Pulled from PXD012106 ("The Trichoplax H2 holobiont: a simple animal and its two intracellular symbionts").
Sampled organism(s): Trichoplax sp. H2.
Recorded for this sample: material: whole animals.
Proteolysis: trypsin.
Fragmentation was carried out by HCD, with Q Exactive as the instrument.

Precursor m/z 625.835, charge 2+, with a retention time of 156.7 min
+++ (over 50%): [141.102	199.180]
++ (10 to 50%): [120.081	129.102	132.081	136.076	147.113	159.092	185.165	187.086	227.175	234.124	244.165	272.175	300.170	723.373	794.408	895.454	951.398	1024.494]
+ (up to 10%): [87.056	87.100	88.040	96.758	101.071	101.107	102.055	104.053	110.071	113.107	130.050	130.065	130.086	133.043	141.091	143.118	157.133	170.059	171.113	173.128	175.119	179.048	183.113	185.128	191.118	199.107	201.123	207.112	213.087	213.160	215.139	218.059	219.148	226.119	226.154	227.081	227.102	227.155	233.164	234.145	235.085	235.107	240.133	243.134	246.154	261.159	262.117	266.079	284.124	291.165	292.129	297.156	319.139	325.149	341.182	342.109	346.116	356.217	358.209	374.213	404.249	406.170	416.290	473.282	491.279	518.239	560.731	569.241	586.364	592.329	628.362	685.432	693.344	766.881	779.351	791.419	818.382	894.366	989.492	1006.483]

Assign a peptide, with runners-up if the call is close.
LIETAMTSLGSK - 0.99

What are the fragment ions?
101.107	Imm-K
102.055	Imm-E
104.053	Imm-M
129.102	y1-H2O
130.086	y1-NH3
147.113	y1
199.180	a2
227.175	b2
234.145	y2
291.165	y3
356.217	b3
404.249	y4
491.279	y5
592.329	y6
723.373	y7
794.408	y8
895.454	y9
1006.483	y10-H2O
1024.494	y10
Probably co-isolated: LWGDNFC(cam)NPK/2 at m/z 625.78, with y2 244.165, b2 300.170, y3 358.209, y4 518.239, y6 779.351, y8 951.398